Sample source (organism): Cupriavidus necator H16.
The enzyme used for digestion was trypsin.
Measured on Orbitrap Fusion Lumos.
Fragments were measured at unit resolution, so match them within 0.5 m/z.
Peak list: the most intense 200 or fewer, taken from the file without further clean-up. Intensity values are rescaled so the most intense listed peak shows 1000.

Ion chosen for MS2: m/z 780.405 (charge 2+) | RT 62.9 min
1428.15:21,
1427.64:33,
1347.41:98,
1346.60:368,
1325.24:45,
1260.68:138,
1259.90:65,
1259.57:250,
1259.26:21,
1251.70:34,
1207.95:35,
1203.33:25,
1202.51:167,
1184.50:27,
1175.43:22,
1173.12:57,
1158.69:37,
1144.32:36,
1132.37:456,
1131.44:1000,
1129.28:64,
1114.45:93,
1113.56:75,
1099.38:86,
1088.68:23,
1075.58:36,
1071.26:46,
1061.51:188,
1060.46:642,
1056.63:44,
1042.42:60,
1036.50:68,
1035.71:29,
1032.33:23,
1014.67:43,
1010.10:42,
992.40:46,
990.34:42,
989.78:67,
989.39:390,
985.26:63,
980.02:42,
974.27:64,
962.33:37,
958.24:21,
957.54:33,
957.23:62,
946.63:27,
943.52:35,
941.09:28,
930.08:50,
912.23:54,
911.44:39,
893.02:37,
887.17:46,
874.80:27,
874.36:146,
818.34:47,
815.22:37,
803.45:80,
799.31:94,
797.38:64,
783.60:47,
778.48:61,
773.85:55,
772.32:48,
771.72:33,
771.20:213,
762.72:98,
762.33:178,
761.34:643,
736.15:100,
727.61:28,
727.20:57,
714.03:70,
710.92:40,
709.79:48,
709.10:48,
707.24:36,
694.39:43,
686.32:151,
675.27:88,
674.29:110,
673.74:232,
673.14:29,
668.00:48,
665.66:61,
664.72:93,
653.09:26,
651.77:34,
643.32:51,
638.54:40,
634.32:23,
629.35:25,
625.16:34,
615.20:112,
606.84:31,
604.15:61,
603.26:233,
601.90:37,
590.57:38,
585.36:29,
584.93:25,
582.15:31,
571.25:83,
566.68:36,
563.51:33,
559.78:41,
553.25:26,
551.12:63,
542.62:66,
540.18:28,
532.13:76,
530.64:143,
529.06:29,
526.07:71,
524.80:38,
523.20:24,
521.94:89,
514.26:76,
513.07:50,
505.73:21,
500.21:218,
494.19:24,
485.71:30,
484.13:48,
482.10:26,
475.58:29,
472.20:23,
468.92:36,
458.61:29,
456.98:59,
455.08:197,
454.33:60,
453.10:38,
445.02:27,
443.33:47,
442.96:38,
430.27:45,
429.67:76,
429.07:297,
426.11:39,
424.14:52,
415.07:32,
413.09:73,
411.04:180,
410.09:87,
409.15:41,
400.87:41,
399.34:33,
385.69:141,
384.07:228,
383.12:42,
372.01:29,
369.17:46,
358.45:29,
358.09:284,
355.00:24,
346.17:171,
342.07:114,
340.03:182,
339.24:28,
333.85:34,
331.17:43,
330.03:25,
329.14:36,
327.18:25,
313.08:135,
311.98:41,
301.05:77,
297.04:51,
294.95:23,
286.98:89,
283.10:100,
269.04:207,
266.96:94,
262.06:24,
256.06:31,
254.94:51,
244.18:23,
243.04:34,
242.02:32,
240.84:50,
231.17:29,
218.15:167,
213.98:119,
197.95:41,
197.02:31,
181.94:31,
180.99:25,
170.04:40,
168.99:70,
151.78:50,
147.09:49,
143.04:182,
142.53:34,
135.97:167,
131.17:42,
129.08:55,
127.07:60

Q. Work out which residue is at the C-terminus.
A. Lysine (K).

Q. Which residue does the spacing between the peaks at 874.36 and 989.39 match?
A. Spacing 115.03 -> aspartate (D), residue mass 115.03.

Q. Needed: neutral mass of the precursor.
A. 1558.795 Da, obtained as 2 × (m/z − 1.00728).

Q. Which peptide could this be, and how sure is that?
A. AAASGAAADLSAAADKAK (confidence 99%)

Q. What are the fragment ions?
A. 143.04 [b2], 147.09 [y1], 213.98 [b3], 218.15 [y2], 283.10 [b4-H2O], 301.05 [b4], 329.14 [y3-NH3], 340.03 [b5-H2O], 346.17 [y3], 358.09 [b5], 411.04 [b6-H2O], 429.07 [b6], 472.20 [a7], 500.21 [b7], 514.26 [y5-H2O], 530.64 [y11^2], 532.13 [y5], 553.25 [b8-H2O], 571.25 [b8], 603.26 [y6], 604.15 [y6 M+1], 673.74 [y15^2], 674.29 [y7], 686.32 [b9], 761.34 [y8], 762.33 [y8 M+1], 771.20 [precursor-H2O^2], 799.31 [b10], 874.36 [y9], 989.39 [y10], 1042.42 [y11-H2O], 1060.46 [y11], 1061.51 [y11 M+1], 1099.38 [b14], 1114.45 [y12-NH3], 1131.44 [y12], 1132.37 [y12 M+1], 1184.50 [y13-H2O], 1202.51 [y13], 1203.33 [y13 M+1], 1259.57 [y14], 1346.60 [y15], 1347.41 [y15 M+1]

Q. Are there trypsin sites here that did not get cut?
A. 1 left uncut: after K16.

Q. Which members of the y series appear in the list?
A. y1, y2, y3, y5, y6, y7, y8, y9, y10, y11, y12, y13, y14 and y15.

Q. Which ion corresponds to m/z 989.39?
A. m/z 989.39 corresponds to y10, i.e. the last 10 residues (DLSAAADKAK), charge 1+.